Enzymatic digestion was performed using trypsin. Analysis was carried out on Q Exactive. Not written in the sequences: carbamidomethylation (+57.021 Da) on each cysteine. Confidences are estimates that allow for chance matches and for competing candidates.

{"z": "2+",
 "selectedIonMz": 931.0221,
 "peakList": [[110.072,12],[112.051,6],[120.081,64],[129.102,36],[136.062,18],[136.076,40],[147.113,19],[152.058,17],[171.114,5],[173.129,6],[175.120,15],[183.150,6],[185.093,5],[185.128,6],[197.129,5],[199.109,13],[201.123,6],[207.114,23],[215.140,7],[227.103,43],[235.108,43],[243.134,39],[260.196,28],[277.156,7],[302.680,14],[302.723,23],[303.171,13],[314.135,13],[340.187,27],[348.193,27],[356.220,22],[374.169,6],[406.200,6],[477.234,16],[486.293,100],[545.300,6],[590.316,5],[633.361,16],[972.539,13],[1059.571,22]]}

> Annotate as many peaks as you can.
147.113 is y1+ | 260.196 is y2+ | 486.293 is y4+ | 633.361 is y5+ | 972.539 is y8+ | 1059.571 is y9+ | 235.108 is b2+ | 348.193 is b3+ | 477.234 is b4+ | 590.316 is b5+ | 129.102 is y1-H2O+ | 207.114 is a2+ | 185.093 is int SP | 199.109 is int PE-CO | 215.140 is int LE-CO | 227.103 is int PE | 243.134 is int LE | 277.156 is int YL | 314.135 is int SPE | 340.187 is int PEL | 356.220 is int LEL | 374.169 is int FPE | 406.200 is int YLE | 120.081 is imm. F | 136.076 is imm. Y

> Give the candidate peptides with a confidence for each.
AYLELLVSPELFPEIK (prob. 99%)